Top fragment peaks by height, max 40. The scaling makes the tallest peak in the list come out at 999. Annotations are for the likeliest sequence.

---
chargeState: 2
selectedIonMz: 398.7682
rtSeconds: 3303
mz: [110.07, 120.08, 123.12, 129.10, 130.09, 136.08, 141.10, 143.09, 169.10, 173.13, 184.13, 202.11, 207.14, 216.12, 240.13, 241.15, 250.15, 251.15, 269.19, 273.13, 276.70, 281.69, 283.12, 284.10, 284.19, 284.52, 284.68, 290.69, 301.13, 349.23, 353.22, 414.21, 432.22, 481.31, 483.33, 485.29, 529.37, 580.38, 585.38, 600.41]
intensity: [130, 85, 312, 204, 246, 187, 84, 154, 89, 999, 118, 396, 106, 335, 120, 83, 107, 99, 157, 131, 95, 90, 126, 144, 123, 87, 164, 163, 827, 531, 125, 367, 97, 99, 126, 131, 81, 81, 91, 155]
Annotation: 529.37 [y5+]; 600.41 [y6+ +A]; 349.23 [y7++ +P]; 580.38 [b6+]; 290.69 [b6++]; 250.15 [b3-H2O+]; 281.69 [b6-H2O++]
Putative peptide: VPAALKVV (very likely, 95%)
Modified residues: none | Intensity explained: 15% | Observed mass: 795.522 Da | Residues the ladder does not order: A4-K6

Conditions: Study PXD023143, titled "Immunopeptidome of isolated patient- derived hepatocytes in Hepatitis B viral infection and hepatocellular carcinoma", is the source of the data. The biological source of the sample is Homo sapiens. Experimental condition: extract: HLA-I bound peptides (immunoprecipitation). Undigested sample; no protease applied. Run on Orbitrap Fusion Lumos, fragmented with HCD.